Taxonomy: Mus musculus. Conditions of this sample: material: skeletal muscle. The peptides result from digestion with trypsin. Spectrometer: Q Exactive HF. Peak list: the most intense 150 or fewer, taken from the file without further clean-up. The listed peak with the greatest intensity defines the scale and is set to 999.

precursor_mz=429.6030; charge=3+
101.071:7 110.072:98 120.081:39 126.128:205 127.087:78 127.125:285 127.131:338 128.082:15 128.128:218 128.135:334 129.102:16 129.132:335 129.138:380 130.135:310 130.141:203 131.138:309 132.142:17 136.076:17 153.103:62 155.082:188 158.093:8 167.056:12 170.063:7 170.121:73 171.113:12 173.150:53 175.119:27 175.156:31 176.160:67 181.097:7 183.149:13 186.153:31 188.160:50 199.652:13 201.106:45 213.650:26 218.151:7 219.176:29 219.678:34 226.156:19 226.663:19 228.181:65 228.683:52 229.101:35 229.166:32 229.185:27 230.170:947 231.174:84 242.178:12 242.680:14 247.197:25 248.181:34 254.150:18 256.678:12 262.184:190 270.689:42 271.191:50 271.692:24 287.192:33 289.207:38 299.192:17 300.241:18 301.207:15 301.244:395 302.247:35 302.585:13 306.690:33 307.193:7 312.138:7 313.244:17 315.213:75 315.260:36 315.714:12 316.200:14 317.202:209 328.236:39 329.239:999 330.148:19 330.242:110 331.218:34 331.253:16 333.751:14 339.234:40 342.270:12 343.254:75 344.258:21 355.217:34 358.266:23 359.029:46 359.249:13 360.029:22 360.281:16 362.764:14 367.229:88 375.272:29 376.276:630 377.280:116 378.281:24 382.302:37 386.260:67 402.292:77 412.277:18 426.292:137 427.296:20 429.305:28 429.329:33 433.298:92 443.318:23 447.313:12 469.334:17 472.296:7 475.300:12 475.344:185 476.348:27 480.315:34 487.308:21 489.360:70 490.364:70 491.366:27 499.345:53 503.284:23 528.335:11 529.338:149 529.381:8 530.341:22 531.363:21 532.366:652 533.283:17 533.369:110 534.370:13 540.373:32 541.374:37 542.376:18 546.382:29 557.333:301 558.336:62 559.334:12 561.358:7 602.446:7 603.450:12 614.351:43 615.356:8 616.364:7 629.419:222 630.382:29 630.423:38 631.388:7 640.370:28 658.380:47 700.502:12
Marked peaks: {"126.128": "reporter ion", "127.087": "internal PG-CO", "127.125": "reporter ion", "127.131": "reporter ion", "128.128": "reporter ion", "128.135": "reporter ion", "129.132": "reporter ion", "129.138": "reporter ion", "130.135": "reporter ion", "130.141": "reporter ion", "131.138": "reporter ion", "132.142": "reporter ion isotope", "155.082": "internal PG", "201.106": "internal PM-CO", "229.101": "internal PM", "230.170": "intact tag", "231.174": "intact tag isotope", "254.150": "internal PGV", "301.244": "a1", "302.247": "a1 isotope", "312.138": "internal PMT-H2O", "315.213": "y4++", "315.714": "y4++ isotope", "329.239": "b1", "330.148": "internal PMT", "330.242": "b1 isotope", "358.266": "y1-H2O", "359.249": "y1-NH3", "376.276": "y1", "377.280": "y1 isotope", "378.281": "y1 2nd isotope", "426.292": "b2", "427.296": "b2 isotope", "475.344": "y2", "476.348": "y2 isotope", "529.338": "a3", "530.341": "a3 isotope", "532.366": "y3", "533.369": "y3 isotope", "534.370": "y3 2nd isotope", "557.333": "b3", "558.336": "b3 isotope", "559.334": "b3 2nd isotope", "629.419": "y4", "630.382": "a4", "630.423": "y4 isotope", "631.388": "a4 isotope", "640.370": "b4-H2O", "658.380": "b4"}
Rank 1: [TMT6plex]-VPMTPGVK[TMT6plex], probability 99%
Mods: a TMT 6/10/11-plex tag on the N-terminus and a TMT 6/10/11-plex tag on K8
Formula: C53[13C]8H105N11[15N]2O14S
Theoretical neutral mass: 1285.7834 Da
Protein: Sarcoplasmic/endoplasmic reticulum calcium ATPase 2 (Atp2a2, O55143)
Position in protein: 534-541
Organism: Mus musculus
Order not fixed by the main ion series: none